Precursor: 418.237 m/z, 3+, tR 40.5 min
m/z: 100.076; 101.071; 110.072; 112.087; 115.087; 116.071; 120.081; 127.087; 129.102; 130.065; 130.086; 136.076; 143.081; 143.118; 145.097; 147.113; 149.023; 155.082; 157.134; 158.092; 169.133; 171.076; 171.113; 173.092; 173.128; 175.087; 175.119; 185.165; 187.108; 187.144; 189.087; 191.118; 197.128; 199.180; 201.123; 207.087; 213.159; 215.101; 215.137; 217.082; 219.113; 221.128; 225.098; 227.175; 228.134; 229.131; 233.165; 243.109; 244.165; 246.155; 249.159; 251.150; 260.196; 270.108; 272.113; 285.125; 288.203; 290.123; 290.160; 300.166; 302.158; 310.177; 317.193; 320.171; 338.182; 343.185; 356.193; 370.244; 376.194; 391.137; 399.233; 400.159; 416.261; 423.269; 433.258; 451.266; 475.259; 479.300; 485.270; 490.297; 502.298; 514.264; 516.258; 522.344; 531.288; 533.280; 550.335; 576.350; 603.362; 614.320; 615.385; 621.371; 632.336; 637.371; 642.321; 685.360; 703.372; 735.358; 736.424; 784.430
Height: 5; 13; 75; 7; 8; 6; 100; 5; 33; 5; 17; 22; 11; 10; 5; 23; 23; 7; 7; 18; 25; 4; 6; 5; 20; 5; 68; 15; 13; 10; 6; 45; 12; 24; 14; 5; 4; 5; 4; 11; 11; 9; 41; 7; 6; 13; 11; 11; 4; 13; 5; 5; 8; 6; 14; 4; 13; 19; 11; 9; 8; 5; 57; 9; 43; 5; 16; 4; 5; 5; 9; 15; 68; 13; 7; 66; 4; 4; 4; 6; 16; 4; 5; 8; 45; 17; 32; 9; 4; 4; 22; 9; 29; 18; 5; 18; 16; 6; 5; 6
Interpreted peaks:
- y1, 175.119
- y2, 246.155
- y3, 317.193
- y4, 416.261
- y5, 531.288
- y6, 632.336
- y7, 703.372
- b2, 225.098
- b3, 338.182
- b4, 451.266
- b5, 550.335
- b6, 621.371
- y1-NH3, 158.092
- y2-NH3, 229.131
- y3-NH3, 300.166
- y4-NH3, 399.233
- y5-NH3, 514.264
- y6-H2O, 614.320
- y7-H2O, 685.360
- y7-H2O 2+, 343.185
- y8-H2O, 784.430
- b2-H2O, 207.087
- b3-H2O, 320.171
- b4-H2O, 433.258
- b6-H2O, 603.362
- a4, 423.269
- AA-CO internal, 115.087
- AA internal, 143.081
- VA-CO internal, 143.118
- AT-CO internal, 145.097
- AT-H2O internal, 155.082
- VA internal, 171.113
- AT internal, 173.092
- SI-CO internal, 173.128
- LV-CO internal, 185.165
- DV-CO internal, 187.108
- TD-CO internal, 189.087
- IL-CO internal, 199.180
- SI internal, 201.123
- LV internal, 213.159
- DV internal, 215.101
- TD internal, 217.082
- IL internal, 227.175
- immonium H, 110.072
- immonium R-NH3, 112.087
Rank 1: HSILVATDVAAR (confidence 0.99)
Formula: C54H93N17O17
Calculated monoisotopic mass: 1251.6935 Da
Share of listed intensity explained: 55%
Backbone bonds with an ion: 10 of 11
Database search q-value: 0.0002
Observed mass: 1251.689 Da
Residues whose order the peaks leave open: H1-S2

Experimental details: Biological source: Drosophila melanogaster. The sample was digested using trypsin. Acquired on Q Exactive with HCD.